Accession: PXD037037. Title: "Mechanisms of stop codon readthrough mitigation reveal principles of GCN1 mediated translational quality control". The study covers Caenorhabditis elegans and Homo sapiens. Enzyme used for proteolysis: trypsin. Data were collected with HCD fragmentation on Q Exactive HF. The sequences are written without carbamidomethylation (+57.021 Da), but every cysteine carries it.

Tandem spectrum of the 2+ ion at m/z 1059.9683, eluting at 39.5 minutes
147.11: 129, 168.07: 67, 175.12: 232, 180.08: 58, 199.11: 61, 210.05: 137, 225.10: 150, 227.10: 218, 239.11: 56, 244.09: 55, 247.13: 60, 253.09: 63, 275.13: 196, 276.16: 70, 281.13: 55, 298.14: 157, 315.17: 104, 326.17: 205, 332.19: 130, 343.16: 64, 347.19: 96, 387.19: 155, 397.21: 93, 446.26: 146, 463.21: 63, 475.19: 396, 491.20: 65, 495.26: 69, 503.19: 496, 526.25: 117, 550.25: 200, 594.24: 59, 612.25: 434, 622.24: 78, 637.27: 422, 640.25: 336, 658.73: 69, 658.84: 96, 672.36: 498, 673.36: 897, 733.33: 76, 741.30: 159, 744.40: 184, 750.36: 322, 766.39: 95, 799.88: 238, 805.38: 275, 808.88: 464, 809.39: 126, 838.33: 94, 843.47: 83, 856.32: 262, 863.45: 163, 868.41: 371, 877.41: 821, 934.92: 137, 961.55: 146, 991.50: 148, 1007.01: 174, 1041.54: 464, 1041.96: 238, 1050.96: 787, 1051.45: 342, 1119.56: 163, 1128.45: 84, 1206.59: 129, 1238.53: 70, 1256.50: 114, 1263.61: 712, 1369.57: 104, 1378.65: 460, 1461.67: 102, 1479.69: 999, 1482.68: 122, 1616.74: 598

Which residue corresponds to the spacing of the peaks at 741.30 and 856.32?
Here the gap is 115.02, a match for aspartate (D) with its residue mass of 115.03.

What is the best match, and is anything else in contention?
SYDHHTDGSQQILSSCQR (0.99)

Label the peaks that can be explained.
175.12 (y1) | 225.10 (internal-DH-28) | 239.11 (internal-HT) | 247.13 (internal-HH-28) | 253.09 (internal-DH) | 275.13 (internal-HH) | 463.21 (y3) | 475.19 (a4) | 491.20 (internal-DHHT) | 503.19 (b4) | 550.25 (y4) | 622.24 (b5-18) | 637.27 (y5) | 640.25 (b5) | 733.33 (y6-17) | 741.30 (b6) | 750.36 (y6) | 799.88 (y14-18^2) | 808.88 (y14^2) | 838.33 (b7-18) | 856.32 (b7) | 863.45 (y7) | 868.41 (y15-18^2) | 877.41 (y15^2) | 934.92 (y16^2) | 991.50 (y8) | 1050.96 (precursor-18^2) | 1051.45 (precursor-17^2) | 1119.56 (y9) | 1128.45 (b10) | 1206.59 (y10) | 1256.50 (b11) | 1263.61 (y11) | 1369.57 (b12) | 1378.65 (y12) | 1461.67 (y13-18) | 1479.69 (y13) | 1482.68 (b13) | 1616.74 (y14)